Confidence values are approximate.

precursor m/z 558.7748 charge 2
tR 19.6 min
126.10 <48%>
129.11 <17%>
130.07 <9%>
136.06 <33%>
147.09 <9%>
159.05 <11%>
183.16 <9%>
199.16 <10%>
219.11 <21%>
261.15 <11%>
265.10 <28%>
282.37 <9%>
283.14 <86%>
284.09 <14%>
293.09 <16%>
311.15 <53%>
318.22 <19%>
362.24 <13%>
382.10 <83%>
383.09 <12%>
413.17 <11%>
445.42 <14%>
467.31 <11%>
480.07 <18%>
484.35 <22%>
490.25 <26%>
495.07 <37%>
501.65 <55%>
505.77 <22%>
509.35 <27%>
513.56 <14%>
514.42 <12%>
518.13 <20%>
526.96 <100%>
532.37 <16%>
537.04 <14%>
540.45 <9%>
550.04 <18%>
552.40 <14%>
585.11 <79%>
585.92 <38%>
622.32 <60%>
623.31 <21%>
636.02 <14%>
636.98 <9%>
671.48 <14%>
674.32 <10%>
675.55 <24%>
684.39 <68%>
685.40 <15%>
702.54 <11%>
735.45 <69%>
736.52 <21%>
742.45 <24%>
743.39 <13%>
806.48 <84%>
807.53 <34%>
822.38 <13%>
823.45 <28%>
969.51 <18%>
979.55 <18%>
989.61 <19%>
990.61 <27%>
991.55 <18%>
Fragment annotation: 147.09 -> y1 | 261.15 -> y3 | 362.24 -> y4 | 509.35 -> y5 | 622.32 -> y6 | 735.45 -> y7 | 806.48 -> y8 | 969.51 -> y9 | 311.15 -> b2 | 382.10 -> b3 | 129.11 -> y1-H2O | 293.09 -> b2-H2O | 283.14 -> a2 | 467.31 -> a4 | 550.04 -> precursor-H2O^2 | 136.06 -> Y immonium | 383.09 -> b3 iso1 | 623.31 -> y6 iso1 | 736.52 -> y7 iso1 | 807.53 -> y8 iso1
Putative peptide: M(ox)YAIIM(ox)TGGK
How sure: very high, 99%
Not ruled out: n/a
Calculated monoisotopic mass: 1115.5355 Da
Precursor mass error: -0.4 ppm
Intensity explained: 41%
Backbone bonds with an ion: 8 of 9
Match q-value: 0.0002
Stretches of unproven order: none

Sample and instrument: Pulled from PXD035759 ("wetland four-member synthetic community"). Sample details: organism: Ruminiclostridium cellulolyticum + Desulfovibrio vulgaris + Methanospirillum hungatei + Methanosaeta concilii; strain: H10 + Hildenborough + JF-1 + GP6; material: cells (quad-culture cell pellet); medium: modified VM medium with 10 g/L cellulose. The peptides come from proteins digested with trypsin. Mass spectrometer: LTQ Orbitrap Elite. Fragmentation method: HCD. Fragment tolerance: 0.5 m/z.